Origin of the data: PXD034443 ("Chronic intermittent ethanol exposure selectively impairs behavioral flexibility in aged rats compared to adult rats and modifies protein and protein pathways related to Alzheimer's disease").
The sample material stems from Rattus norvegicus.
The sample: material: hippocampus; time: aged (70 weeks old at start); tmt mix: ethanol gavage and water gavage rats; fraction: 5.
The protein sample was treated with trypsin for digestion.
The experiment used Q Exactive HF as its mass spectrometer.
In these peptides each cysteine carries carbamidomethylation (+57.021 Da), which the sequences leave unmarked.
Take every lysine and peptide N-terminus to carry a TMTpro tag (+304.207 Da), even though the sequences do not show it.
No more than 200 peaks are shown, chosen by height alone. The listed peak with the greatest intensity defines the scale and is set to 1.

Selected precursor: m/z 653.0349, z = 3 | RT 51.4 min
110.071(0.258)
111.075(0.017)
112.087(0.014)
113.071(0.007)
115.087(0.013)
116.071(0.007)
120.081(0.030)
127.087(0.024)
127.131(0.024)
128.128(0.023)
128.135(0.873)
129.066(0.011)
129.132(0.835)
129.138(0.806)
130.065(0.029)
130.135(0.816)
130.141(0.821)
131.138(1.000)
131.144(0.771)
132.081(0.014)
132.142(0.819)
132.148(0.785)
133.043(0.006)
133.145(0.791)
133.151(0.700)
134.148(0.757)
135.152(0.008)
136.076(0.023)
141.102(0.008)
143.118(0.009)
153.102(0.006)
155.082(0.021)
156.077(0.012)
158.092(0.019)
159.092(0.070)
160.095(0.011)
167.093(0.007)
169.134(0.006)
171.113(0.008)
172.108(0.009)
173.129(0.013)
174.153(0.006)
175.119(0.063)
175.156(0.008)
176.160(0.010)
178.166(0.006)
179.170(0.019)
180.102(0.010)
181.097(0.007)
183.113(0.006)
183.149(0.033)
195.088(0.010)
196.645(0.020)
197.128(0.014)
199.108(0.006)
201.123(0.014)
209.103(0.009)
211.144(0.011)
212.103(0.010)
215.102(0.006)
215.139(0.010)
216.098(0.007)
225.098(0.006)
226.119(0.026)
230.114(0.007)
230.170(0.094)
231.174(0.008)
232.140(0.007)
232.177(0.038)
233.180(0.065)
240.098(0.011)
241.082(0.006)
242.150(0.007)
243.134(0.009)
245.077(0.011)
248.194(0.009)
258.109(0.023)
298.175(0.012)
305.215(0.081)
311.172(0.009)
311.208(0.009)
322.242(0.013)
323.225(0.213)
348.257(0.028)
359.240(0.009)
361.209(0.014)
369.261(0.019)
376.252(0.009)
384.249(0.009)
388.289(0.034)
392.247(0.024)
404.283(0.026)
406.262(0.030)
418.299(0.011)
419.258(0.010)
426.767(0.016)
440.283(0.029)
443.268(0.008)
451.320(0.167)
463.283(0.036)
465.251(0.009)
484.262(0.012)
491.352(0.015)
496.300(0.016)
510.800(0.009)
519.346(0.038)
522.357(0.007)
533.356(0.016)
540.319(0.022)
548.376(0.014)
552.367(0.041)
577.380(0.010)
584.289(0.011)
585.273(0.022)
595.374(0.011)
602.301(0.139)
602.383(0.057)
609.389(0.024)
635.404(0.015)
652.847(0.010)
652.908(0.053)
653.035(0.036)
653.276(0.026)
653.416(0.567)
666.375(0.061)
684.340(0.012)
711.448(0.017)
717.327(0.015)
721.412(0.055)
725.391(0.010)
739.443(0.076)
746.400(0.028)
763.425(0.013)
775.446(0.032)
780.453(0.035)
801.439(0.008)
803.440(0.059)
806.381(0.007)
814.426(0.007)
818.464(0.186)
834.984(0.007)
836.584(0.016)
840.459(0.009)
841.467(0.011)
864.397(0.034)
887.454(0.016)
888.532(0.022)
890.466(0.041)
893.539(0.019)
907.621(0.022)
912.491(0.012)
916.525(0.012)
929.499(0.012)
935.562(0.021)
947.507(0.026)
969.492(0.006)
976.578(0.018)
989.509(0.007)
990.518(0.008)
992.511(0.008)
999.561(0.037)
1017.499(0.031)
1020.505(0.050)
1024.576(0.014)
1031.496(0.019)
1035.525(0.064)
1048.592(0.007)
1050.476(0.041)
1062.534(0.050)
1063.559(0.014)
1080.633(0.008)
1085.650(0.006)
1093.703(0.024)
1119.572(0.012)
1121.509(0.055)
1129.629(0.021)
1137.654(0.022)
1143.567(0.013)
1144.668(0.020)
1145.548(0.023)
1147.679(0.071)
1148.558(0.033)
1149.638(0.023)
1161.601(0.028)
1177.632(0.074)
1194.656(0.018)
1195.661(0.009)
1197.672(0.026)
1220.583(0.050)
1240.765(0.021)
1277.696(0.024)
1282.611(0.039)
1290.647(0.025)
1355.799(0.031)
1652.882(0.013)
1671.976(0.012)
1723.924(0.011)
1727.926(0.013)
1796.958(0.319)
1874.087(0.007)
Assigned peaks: {"175.12": "y1 +R", "232.14": "y2 +G", "602.30": "y5 +QQN", "717.33": "y6 +D", "864.40": "y7 +F", "1050.48": "y8 +W", "1121.51": "y9 +A", "1220.58": "y10 +V", "369.26": "b1^2 +K", "836.58": "b2 +V", "907.62": "b3 +A", "1093.70": "b4 +W", "1240.77": "b5 +F", "1355.80": "b6 +D", "158.09": "y1-NH3", "585.27": "y5-NH3", "653.04": "precursor^3", "112.09": "imm. R-NH3", "120.08": "imm. F", "159.09": "imm. W", "305.22": "intact tag", "127.13": "tag reporter", "128.13": "tag reporter", "128.14": "tag reporter", "129.13": "tag reporter", "129.14": "tag reporter", "130.14": "tag reporter", "130.14": "tag reporter", "131.14": "tag reporter", "131.14": "tag reporter", "132.14": "tag reporter", "132.15": "tag reporter", "133.15": "tag reporter", "133.15": "tag reporter", "134.15": "tag reporter", "135.15": "tag reporter", "160.10": "imm. W 13C"}
Candidate sequences:
1. KVAWFDQQNGR: 99%
Calculated mass: 1956.0827 Da; Mass error: +0.1 ppm; Share of listed intensity explained: 69%; Backbone bonds with an ion: 8 of 10; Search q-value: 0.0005; From protein: H1.10 linker histone (H1f10, D3ZIX4); Measured neutral mass: 1956.083 Da